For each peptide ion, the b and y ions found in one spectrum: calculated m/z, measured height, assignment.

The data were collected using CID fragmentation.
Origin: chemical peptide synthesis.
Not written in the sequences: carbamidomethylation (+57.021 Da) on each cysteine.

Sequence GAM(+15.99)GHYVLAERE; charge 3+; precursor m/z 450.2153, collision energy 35
129.066 1 b2
148.060 1 y1
152.584 1 y2^2+
217.106 1 y3^2+
235.594 1 b5^2+
276.101 3 b3
304.162 3 y2
309.166 20 y5^2+
317.126 2 b6^2+
333.123 1 b4
358.701 1 y6^2+
423.202 1 b8^2+
433.204 21 y3
458.721 8 b9^2+
470.182 3 b5
504.241 57 y4
508.762 1 y8^2+
523.242 1 b10^2+
537.272 24 y9^2+
601.293 6 b11^2+
610.790 100 y10^2+
617.325 39 y5
633.245 1 b6
646.309 1 y11^2+
716.394 2 y6
732.313 15 b7
845.397 4 b8
879.457 1 y7
916.435 1 b9
1016.516 1 y8
1045.477 1 b10

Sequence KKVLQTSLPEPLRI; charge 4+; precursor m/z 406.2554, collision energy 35
129.102 1 b2^2+
132.102 1 y1
157.121 1 b4^3+
178.636 1 b3^2+
199.808 1 b5^3+
201.147 1 y3^2+
233.490 1 b6^3+
235.178 1 b4^2+
249.674 44 y4^2+
257.197 1 b2
262.501 1 b7^3+
288.203 2 y2
299.208 1 b5^2+
300.196 1 b8^3+
332.546 13 b9^3+
349.732 1 b6^2+
356.266 1 b3
362.721 7 y6^2+
375.561 73 b10^3+
393.248 2 b7^2+
401.287 2 y3
419.263 1 y7^2+
445.606 1 b12^3+
449.790 60 b8^2+
462.779 1 y8^2+
469.350 1 b4
497.640 2 b13^3+
498.316 100 b9^2+
498.340 100 y4
498.640 100 y13^3+
513.303 1 y9^2+
562.837 32 b10^2+
577.332 1 y10^2+
597.408 1 b5
611.364 1 b11^2+
627.382 1 y5
683.409 1 y12^2+
698.456 1 b6
724.435 1 y6
785.488 1 b7
898.572 1 b8
924.551 1 y8
1025.599 1 y9

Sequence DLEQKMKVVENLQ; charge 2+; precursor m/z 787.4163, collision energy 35
229.118 1 b2
260.160 6 y2
358.161 7 b3
373.181 3 b6^2+
374.203 6 y3
415.243 4 y7^2+
437.229 1 b7^2+
486.219 4 b4
503.246 12 y4
536.297 3 b9^2+
600.818 8 b10^2+
602.314 10 y5
608.840 5 y10^2+
614.314 7 b5
673.361 20 y11^2+
701.383 11 y6
714.382 100 b12^2+
729.903 43 y12^2+
745.355 11 b6
829.478 2 y7
873.450 2 b7
960.518 2 y8
972.518 5 b8
1071.587 5 b9
1088.613 5 y9
1200.629 11 b10
1216.672 7 y10
1314.672 7 b11
1345.714 1 y11
1427.756 14 b12
1458.798 1 y12

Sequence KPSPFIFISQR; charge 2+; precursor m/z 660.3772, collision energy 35
226.155 29 b2
279.158 1 b5^2+
303.178 4 y2
313.187 4 b3
382.227 1 y6^2+
390.210 13 y3
409.234 1 b7^2+
410.240 1 b4
455.761 1 y7^2+
503.294 12 y4
504.287 46 y8^2+
509.292 1 b9^2+
547.803 11 y9^2+
557.308 4 b5
573.321 2 b10^2+
596.330 36 y10^2+
650.362 71 y5
670.392 5 b6
763.446 27 y6
817.461 4 b7
910.515 9 y7
930.545 8 b8
1007.567 100 y8
1017.577 3 b9
1094.599 67 y9
1145.635 7 b10
1191.652 45 y10

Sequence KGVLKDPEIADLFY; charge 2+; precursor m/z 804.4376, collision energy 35
285.192 1 b3
329.150 7 y2
398.276 7 b4
434.250 1 b8^2+
442.234 2 y3
490.792 3 b9^2+
526.311 16 b10^2+
526.371 16 b5
557.261 1 y4
583.824 16 b11^2+
628.298 1 y5
640.366 45 b12^2+
641.398 22 b6
662.345 1 y11^2+
713.901 100 b13^2+
738.451 1 b7
740.390 1 y13^2+
741.382 1 y6
867.493 8 b8
870.424 1 y7
967.477 15 y8
980.578 15 b9
1051.615 12 b10
1082.504 1 y9
1166.642 16 b11
1210.599 2 y10
1279.726 13 b12
1323.683 1 y11
1422.751 1 y12
1426.794 1 b13
1479.773 3 y13